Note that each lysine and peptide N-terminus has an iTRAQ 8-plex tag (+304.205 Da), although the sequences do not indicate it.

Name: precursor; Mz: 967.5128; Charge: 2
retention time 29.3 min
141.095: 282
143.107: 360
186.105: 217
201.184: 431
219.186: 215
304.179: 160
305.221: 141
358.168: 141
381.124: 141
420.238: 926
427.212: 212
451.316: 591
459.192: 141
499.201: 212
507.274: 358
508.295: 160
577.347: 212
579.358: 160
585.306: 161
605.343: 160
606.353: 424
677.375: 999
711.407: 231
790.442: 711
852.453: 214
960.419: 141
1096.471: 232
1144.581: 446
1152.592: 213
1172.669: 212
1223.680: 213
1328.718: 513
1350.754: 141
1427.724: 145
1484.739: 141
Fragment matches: 677.375 = b4 | 420.238 = b1 | 451.316 = y1 | 1328.718 = y10 | 1144.581 = y8 | 507.274 = b2 | 711.407 = y3 | 1223.680 = b10
Top hit: DSVAIGSFAAMEK (99%)
PTMs: only the fixed ones; Molecular formula: C71[13C]14H140N20[15N]2O26S; Bonds covered: 7 of 12; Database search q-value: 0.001

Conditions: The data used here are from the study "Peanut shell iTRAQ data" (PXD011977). The sample comes from Arachis hypogaea. The sample: run type: fraction series; material: shell; extract: high-pH reversed-phase peptide fraction; itraq channels: mixed treatment conditions. Enzymatic digestion was performed using trypsin. Recorded on TripleTOF 5600.